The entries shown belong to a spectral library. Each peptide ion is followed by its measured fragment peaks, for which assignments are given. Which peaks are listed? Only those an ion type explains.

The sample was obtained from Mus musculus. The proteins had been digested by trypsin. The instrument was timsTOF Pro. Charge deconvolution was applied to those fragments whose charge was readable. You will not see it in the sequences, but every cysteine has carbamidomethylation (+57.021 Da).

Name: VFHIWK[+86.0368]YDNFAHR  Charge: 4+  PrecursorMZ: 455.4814
(1818.899;327) prec
(1719.837;999) y12
(1701.820;234) y12-H2O
(1435.712;77) y10
(1322.631;78) y9
(1305.593;38) y9-NH3
(1289.638;79) b9
(1136.547;156) y8
(922.414;272) y7
(897.497;59) b6
(869.500;54) a6
(759.349;42) y6
(683.363;70) b5
(652.808;21) y9-H2O²⁺
(644.321;31) y5
(560.268;22) y8-NH3²⁺
(530.283;29) y4
(524.923;75) y11³⁺
(497.285;49) b4
(453.200;24) y7-NH3²⁺
(450.977;75) prec-H2O⁴⁺
(437.229;29) int HIW
(384.199;34) b3
(383.214;45) y3
(285.136;24) int FH
Assignment confidence: strong, 90%

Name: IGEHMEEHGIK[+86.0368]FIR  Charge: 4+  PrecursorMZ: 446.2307
(1668.820;999) y13
(1650.812;67) y13-H2O
(1611.796;33) y12
(1593.769;28) y12-H2O
(1482.760;137) y11
(1345.689;53) y10
(1214.648;11) y9
(1085.610;40) y8
(1020.412;30) b9
(819.509;24) y6
(649.401;43) y4
(435.271;29) y3
Assignment confidence: strong, 90%

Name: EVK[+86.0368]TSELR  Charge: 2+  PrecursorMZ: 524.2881
(1047.571;999) prec
(855.444;15) b7-H2O
(819.458;645) y6
(801.448;21) y6-H2O
(605.325;920) y5
(526.286;76) b4-H2O
(504.276;276) y4
(459.764;36) y7²⁺
(443.247;72) b3
(425.239;199) b3-H2O
(401.226;28) y6-H2O²⁺
(229.119;19) b2
Assignment confidence: strong, 90%